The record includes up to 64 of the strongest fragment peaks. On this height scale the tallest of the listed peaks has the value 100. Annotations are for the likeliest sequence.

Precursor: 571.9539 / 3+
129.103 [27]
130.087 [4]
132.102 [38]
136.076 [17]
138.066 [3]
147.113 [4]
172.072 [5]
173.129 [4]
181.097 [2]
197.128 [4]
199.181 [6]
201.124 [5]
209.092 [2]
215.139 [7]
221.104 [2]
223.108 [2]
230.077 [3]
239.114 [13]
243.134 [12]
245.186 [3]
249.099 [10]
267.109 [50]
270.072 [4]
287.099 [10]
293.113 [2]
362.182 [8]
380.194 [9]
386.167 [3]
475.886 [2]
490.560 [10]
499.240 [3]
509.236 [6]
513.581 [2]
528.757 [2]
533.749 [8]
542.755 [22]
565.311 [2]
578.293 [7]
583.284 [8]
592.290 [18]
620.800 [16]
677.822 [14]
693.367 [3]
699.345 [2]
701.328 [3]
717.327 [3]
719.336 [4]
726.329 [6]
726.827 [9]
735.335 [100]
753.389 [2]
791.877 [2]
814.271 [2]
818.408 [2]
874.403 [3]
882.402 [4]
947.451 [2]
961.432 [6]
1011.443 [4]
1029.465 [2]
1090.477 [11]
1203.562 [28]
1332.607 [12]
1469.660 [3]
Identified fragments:
| m/z | ion |
|---|---|
| 132.10 | y1 |
| 245.19 | y2 |
| 267.11 | b2 |
| 380.19 | b3 |
| 509.24 | b4 |
| 499.24 | b9++ |
| 542.76 | b10++ |
| 592.29 | b11++ |
| 620.80 | b12++ |
| 677.82 | b13++ |
| 1469.66 | b14 |
| 735.34 | b14++ |
| 791.88 | b15++ |
| 249.10 | b2-H2O |
| 362.18 | b3-H2O |
| 533.75 | b10-H2O++ |
| 583.28 | b11-H2O++ |
| 726.33 | b14-H2O++ |
| 726.83 | b14-NH3++ |
| 239.11 | a2 |
| 172.07 | int GN |
| 215.14 | int EI-CO |
| 230.08 | int ND |
| 243.13 | int EI |
| 287.10 | int GND |
| 386.17 | int VGND |
First choice: HEIESGRTSSVGNDIL 99%
Mods: none; Calculated mass: 1712.8329 Da; Precursor mass error: +4.0 ppm; Share of listed intensity explained: 65%; Backbone bonds with an ion: 10 of 15; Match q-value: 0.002; Species: Homo sapiens; Precursor neutral mass: 1712.840 Da

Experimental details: Organism of origin: Homo sapiens. Digestion: none; peptides measured without protease treatment. Fragmentation: HCD; instrument: Q Exactive HF.